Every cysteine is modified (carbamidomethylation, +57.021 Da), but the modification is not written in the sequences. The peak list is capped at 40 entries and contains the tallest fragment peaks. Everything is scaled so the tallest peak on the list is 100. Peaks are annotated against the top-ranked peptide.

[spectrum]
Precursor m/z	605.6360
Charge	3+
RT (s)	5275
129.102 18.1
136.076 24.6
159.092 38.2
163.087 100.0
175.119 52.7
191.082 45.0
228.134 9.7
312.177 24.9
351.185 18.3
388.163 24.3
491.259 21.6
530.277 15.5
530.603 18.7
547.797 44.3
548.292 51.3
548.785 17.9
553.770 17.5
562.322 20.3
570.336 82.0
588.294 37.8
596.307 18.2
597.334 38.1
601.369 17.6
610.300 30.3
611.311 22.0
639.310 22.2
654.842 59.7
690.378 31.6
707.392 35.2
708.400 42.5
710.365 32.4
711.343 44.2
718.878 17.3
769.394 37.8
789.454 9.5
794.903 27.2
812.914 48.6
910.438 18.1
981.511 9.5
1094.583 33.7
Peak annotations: 175.119: y1 +R; 312.177: y2 +H; 562.322: y4 +HI; 690.378: y5 +Q; 789.454: y6 +V; 1094.583: y9 +GTF; 547.797: y9 2+; 597.334: y10 2+ +V; 654.842: y11 2+ +D; 718.878: y12 2+ +Q; 769.394: y13 2+ +T; 812.914: y14 2+ +S; 191.082: b1 +(carb)-F; 710.365: y12-NH3 2+; 163.087: a1; 228.134: int VQ
Candidates:
#1 (carb)-FSTQDVGTFVQHIHR, probability 99%
Elemental formula: C80H119N25O24
Monoisotopic mass: 1813.8860 Da
Error: +0.1 ppm
Source protein: Zinc finger protein 518A (ZNF518A, Q6AHZ1)
Position in protein: 214-228

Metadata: The sample under study is from Homo sapiens. Conditions of this sample: strain: U2OS; treatment: hydroxyurea; time: 2 h; extract: His10-SUMO-2 conjugate purification (denaturing). Proteins were proteolysed with trypsin. Ion dissociation was performed by HCD.